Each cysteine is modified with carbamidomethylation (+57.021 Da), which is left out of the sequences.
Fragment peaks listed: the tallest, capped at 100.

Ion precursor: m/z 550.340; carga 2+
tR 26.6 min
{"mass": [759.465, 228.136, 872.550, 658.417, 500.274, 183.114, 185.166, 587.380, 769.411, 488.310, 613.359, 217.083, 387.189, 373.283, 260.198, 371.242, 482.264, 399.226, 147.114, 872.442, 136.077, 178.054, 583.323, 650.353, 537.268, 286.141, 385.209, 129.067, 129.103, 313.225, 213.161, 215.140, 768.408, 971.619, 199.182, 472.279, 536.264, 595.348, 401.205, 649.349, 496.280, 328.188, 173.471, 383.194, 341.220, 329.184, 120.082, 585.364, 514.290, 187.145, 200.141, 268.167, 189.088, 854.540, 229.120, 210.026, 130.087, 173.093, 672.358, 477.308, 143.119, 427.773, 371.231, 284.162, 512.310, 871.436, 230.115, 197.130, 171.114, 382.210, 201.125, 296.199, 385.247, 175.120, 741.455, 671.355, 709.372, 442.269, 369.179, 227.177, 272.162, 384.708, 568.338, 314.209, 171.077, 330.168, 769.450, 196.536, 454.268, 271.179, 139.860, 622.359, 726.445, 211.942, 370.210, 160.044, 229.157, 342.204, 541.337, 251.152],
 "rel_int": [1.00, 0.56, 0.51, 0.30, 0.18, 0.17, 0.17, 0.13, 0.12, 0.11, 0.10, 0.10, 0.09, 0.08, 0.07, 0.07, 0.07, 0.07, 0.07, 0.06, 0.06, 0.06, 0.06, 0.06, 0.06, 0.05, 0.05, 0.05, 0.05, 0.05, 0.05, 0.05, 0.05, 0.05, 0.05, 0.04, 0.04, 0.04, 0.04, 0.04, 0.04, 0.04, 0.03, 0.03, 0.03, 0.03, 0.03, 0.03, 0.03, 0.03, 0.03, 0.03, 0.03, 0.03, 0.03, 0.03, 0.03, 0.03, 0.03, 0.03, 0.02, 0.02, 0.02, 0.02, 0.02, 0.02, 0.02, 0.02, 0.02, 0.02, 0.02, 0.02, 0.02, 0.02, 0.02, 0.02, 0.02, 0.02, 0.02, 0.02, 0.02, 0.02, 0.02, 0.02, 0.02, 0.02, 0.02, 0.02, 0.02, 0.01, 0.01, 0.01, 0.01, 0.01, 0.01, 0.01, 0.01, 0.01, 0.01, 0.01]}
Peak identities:
129.067  b2
129.103  y1-H2O
130.087  y1-NH3
143.119  internal-AV-CO
147.114  y1
171.114  internal-AV
173.093  internal-TA
185.166  internal-VI-CO
187.145  internal-IT-CO
197.130  internal-IT-H2O
199.182  internal-LI-CO
200.141  a3
201.125  internal-DL-CO
213.161  internal-VI
215.140  internal-IT
227.177  internal-LI
228.136  b3
229.120  internal-DL
260.198  y2
272.162  internal-TAV
286.141  internal-AVD
296.199  internal-VIT-H2O
313.225  a4
314.209  internal-VIT
328.188  internal-VDL
341.220  b4
342.204  internal-DLI
371.231  y7-H2O^2
373.283  y3
385.247  internal-AVIT
387.189  internal-TAVD
399.226  internal-AVDL
427.773  y8-H2O^2
442.269  b5
477.308  y9-H2O^2
488.310  y4
541.337  precursor-H2O^2
587.380  y5
658.417  y6
741.455  y7-H2O
759.465  y7
854.540  y8-H2O
872.550  y8
971.619  y9
Sequence: GAVITAVDLIK (prob. 99%)
Modified residues: none
Formula: C50H90N12O15
Calculated monoisotopic mass: 1098.6649 Da
Bonds covered: 9 of 10
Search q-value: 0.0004
Source protein: 2,3-bisphosphoglycerate-independent phosphoglycerate mutase (ppd, Q1Q4Z5)
Neutral mass: 1098.665 Da

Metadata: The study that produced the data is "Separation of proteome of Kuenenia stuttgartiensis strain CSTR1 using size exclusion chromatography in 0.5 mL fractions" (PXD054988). Sample source (organism): Candidatus Kuenenia stuttgartensis. The digesting enzyme was trypsin. Fragmentation by HCD; spectra measured on Orbitrap Fusion.